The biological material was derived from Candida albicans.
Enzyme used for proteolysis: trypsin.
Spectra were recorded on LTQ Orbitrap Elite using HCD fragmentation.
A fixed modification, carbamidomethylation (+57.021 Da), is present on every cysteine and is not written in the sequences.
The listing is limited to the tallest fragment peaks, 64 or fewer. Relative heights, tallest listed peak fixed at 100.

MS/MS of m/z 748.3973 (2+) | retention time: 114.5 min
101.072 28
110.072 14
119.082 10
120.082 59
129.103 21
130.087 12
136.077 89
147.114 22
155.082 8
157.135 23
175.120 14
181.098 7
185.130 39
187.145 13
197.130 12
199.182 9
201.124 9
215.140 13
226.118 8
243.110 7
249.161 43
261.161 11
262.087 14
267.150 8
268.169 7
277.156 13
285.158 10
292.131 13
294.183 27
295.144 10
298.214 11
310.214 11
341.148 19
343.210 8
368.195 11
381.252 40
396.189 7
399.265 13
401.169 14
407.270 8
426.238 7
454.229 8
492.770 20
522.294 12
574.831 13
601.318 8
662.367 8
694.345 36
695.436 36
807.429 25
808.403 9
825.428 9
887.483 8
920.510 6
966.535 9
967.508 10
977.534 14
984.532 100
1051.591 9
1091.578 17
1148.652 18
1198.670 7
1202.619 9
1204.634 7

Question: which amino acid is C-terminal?
Lysine, written K.

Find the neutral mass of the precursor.
With 1.00728 as the proton mass, (m/z − 1.00728) × 2 = 1494.780 Da.

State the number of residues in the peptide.
Peptide length = 13 residues.

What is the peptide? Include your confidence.
LYQNGLIGDDIFK
Assignment confidence: 0.99

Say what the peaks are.
147.114 = y1; 294.183 = y2; 407.270 = y3; 522.294 = y4; 694.345 = y6; 807.429 = y7; 920.510 = y8; 977.534 = y9; 1091.578 = y10; 277.156 = b2; 1202.619 = b11; 129.103 = y1-H2O; 130.087 = y1-NH3; 601.318 = y11-H2O 2+; 249.161 = a2; 285.158 = int NGL; 401.169 = int IGDD; 101.072 = imm(Q); 120.082 = imm(F); 136.077 = imm(Y)
Apparently also in the isolation window: AILTIPPNLAYGPR, charge 2, m/z 748.44; its peaks: 175.120 = y1; 185.130 = b2; 298.214 = b3; 399.265 = b4; 887.483 = y8; 984.532 = y9; 1198.670 = y11